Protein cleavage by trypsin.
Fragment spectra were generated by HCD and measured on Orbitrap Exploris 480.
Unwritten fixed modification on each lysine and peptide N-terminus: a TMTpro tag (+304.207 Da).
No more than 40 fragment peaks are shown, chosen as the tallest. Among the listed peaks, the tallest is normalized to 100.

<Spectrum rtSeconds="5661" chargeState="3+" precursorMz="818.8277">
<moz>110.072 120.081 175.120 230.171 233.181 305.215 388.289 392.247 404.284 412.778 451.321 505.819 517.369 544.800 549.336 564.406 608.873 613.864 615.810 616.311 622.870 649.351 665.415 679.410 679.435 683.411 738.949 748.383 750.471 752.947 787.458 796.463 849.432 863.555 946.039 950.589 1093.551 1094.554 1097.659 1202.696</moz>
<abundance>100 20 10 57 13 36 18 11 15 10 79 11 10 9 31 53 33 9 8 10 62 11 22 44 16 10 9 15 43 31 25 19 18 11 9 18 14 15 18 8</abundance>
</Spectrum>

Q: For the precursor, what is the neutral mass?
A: 2453.461 Da, obtained as 3 × (m/z − 1.00728).

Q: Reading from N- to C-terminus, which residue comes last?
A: Lysine, written K.

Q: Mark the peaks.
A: 451.321 = y1, 564.406 = y2, 679.435 = y3, 750.471 = y4, 863.555 = y5, 950.589 = y6, 392.247 = b1, 412.778 = b2++, 505.819 = b3++, 1097.659 = b4, 549.336 = b4++, 622.870 = b5++, 679.410 = b6++, 752.947 = b7++, 796.463 = b8++, 946.039 = b11++, 613.864 = b5-H2O++, 787.458 = b8-H2O++, 120.081 = imm. F, 305.215 = intact tag

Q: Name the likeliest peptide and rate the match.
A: SKWSFLFSLADLK
Estimated probability: 99%